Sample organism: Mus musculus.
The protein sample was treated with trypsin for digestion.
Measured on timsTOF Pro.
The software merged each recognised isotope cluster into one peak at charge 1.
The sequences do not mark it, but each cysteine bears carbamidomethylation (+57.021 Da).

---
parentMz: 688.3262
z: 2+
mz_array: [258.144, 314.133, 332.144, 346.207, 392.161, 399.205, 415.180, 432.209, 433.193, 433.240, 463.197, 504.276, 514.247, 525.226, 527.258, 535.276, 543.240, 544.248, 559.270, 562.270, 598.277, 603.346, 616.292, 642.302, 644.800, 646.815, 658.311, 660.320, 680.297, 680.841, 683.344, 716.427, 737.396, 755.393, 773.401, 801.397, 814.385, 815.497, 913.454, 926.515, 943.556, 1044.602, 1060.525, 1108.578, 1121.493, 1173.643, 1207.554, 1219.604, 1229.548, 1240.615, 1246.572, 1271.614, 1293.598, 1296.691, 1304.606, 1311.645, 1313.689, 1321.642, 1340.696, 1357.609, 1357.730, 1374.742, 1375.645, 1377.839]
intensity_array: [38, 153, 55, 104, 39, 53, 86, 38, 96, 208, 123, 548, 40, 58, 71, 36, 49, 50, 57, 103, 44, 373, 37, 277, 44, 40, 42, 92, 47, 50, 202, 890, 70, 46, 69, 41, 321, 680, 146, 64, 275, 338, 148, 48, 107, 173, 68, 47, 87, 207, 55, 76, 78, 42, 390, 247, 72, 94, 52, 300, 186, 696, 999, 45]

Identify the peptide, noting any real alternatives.
APM[+15.9949]FVMGVNHEK
Conf.: almost certain, 99%

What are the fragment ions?
parent at 1375.645; y11 at 1304.606; y7 at 814.385; y11-64 at 1240.615; y6 at 683.344; y9 at 1060.525; y8 at 913.454; b4 at 463.197; b5 at 562.270; b11 at 1229.548; y4 at 527.258; y10 at 1207.554; y2-18 at 258.144

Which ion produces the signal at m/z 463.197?
The annotation at m/z 463.197 is b4, which stands for the first 4 residues (APMF), charge 1+.

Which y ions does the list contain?
y4, y6, y7, y8, y9, y10 and y11.

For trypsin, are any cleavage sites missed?
It has none.

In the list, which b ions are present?
b4, b5 and b11.